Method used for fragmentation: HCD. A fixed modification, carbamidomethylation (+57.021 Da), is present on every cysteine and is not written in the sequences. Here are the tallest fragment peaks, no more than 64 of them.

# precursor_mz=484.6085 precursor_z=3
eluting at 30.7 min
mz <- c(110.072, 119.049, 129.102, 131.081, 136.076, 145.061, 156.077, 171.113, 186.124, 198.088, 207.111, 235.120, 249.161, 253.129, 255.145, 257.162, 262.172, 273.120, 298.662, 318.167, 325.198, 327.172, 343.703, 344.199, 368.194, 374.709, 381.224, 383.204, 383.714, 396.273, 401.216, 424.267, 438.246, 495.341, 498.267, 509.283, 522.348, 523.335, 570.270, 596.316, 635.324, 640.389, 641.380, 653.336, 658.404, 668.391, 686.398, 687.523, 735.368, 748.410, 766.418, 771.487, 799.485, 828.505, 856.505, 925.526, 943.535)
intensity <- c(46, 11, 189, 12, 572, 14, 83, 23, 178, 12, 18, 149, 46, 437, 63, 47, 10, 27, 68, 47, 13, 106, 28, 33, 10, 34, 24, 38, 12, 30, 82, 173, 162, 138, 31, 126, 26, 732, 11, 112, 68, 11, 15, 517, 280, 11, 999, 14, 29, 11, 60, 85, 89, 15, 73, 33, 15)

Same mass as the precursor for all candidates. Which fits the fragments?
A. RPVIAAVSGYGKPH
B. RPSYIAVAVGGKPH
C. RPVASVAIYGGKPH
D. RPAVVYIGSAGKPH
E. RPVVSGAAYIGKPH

D, which is RPAVVYIGSAGKPH.

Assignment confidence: 99%
Interpreted peaks: 110.072 (immonium H), 136.076 (immonium Y), 145.061 (int GS), 156.077 (y1), 171.113 (int AV), 186.124 (int GK), 235.120 (y2-H2O), 253.129 (y2), 255.145 (y5++), 257.162 (int AGK), 262.172 (b5++), 273.120 (int GSAG), 298.662 (y6++), 318.167 (y7-H2O++), 325.198 (b3), 327.172 (y7++), 343.703 (b6++), 374.709 (y8-H2O++), 381.224 (y3), 383.714 (y8++), 396.273 (a4), 424.267 (b4), 438.246 (y4), 495.341 (a5), 509.283 (y5), 523.335 (b5), 596.316 (y6), 635.324 (y7-H2O), 653.336 (y7), 658.404 (a6), 668.391 (b6-H2O), 686.398 (b6), 748.410 (y8-H2O), 766.418 (y8), 771.487 (a7), 799.485 (b7), 828.505 (a8), 856.505 (b8), 925.526 (b9-H2O), 943.535 (b9)